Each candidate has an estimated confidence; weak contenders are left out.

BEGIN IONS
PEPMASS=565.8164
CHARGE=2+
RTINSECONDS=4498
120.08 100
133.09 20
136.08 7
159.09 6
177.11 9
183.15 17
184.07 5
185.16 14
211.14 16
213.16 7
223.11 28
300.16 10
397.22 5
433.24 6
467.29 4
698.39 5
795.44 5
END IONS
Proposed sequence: VLGELWPLFG (fair, 80%); alternatively another sequence or form (speculative, 20%)
Annotated peaks: 120.08 = immonium F, 159.09 = immonium W, 183.15 = PL-CO internal, 185.16 = a2, 211.14 = PL internal, 213.16 = b2, 223.11 = y2, 300.16 = LGE internal, 397.22 = LWP internal, 433.24 = y4, 698.39 = b6, 795.44 = b7

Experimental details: The biological material was derived from Mus musculus. Kidney mitochondrial membranes (20 µg) digested with trypsin in 0.5% deoxycholate for 48 h; deoxycholate removed by ethyl acetate extraction; nano C18 reverse-phase LC, 84 min gradient; Q Exactive Plus, HCD top-10 DDA, label-free. Conditions of this sample: material: kidney mitochondrial membranes; genotype: Ndufs4 knockout (-/-); health: Leigh syndrome model; time: age 4-5 weeks. Proteins were cut into peptides with trypsin. The fragmentation method was HCD.